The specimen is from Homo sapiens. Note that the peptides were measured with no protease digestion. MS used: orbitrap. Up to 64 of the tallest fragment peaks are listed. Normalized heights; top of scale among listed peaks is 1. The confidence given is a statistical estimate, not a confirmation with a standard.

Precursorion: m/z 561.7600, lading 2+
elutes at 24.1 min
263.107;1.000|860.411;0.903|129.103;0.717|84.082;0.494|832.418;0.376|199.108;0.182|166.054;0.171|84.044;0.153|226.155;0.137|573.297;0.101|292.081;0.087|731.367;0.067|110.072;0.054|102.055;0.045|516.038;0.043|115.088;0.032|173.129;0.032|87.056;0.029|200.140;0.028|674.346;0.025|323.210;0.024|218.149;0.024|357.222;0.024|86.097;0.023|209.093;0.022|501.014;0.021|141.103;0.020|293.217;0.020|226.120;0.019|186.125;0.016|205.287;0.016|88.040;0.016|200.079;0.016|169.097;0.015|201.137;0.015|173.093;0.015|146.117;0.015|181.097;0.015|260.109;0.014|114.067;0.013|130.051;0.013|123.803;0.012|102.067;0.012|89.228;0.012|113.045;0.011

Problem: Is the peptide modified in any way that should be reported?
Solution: Yes, it is modified: oxidation on M10.

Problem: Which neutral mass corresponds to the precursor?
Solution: Result 1121.505 Da; calc: (m/z − 1.00728) × 2.

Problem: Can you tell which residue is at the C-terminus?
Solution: The residue is methionine (M).

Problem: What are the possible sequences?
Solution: TVRTDTGEPM(+15.99)
Match probability: 99%

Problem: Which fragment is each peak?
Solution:
166.05: y1
263.11: y2
357.22: b3
573.30: b5
674.35: b6
731.37: b7
860.41: b8
199.11: y2-CH4SO
173.13: a2
832.42: a8
84.04: E-H2O immonium
88.04: D immonium
102.06: E immonium

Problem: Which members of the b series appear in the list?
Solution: b3, b5, b6, b7 and b8.

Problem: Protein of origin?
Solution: Heat shock protein HSP 90-alpha (HSP90AA1, P07900), residues 171 to 180.

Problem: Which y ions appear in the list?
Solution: y1 and y2.